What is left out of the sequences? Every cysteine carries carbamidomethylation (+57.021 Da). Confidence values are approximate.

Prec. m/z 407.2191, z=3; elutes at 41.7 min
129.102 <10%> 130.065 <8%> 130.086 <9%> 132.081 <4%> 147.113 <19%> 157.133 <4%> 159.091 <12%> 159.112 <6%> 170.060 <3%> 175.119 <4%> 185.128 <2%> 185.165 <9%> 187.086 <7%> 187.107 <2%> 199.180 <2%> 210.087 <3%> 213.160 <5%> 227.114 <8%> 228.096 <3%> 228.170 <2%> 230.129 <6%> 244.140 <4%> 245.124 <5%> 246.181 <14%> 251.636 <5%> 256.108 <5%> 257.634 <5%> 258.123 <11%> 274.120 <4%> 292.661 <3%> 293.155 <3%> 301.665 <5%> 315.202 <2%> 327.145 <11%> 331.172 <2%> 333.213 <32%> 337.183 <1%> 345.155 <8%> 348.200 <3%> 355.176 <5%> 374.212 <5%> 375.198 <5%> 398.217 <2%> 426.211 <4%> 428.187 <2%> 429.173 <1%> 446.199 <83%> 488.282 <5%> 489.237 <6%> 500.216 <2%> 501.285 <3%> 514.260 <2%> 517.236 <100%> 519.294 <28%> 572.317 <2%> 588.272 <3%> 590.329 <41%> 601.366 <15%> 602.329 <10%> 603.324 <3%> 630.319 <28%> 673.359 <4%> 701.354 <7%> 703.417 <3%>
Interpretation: SRSDALAWSVK [near certain, 99%]
PTMs: none | Explained intensity: 80% | Bond coverage: 9 of 10 | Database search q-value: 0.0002 | From protein: Uncharacterized protein Rv1265 (Rv1265, P9WM49) | Species: Mycobacterium tuberculosis | Precursor neutral mass: 1218.635 Da | Residues the ladder does not order: S1-R2
Fragment assignments:
129.102	y_1-H2O
130.086	y_1-NH3
147.113	y_1
157.133	int(AL-CO)
159.091	W immonium
159.112	int(SV-CO)
185.128	int(AL)
187.107	int(SV)
227.114	b_2-NH3
228.170	y_2-H2O
230.129	int(AW-CO)
244.140	b_2
246.181	y_2
251.636	y_4-NH3^2
256.108	int(WS-H2O)
258.123	int(AW)
274.120	int(WS)
315.202	y_3-H2O
327.145	int(AWS-H2O)
331.172	b_3
333.213	y_3
345.155	int(AWS)
428.187	b_4-H2O
429.173	b_4-NH3
446.199	b_4
489.237	a_5
501.285	y_4-H2O
517.236	b_5
519.294	y_4
572.317	y_5-H2O
590.329	y_5
602.329	a_6
603.324	a_6 iso1
630.319	b_6
673.359	a_7
701.354	b_7
703.417	y_6

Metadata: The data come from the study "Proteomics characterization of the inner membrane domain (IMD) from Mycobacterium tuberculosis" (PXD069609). Species: Mycobacterium tuberculosis TBR27. Membrane domains of Mycobacterium tuberculosis were separated by sucrose density gradient into the inner membrane domain (IMD) and the conventional plasma membrane-cell wall fraction (PM-CW). Proteomes were compared in biological triplicates. A separate IP experiment used PyrD-HA to purify IMD vesicles, with wild-type as negative control. Membrane fractions pelleted, SDS-PAGE short run, in-gel trypsin digestion; nanoLC on C18 column, 150 min gradient, Q Exactive DDA, HCD. The sample: material: inner membrane domain fraction; medium: Middlebrook 7H9 with OADC. Digestion of the proteins employed trypsin. The spectra were recorded on Q Exactive.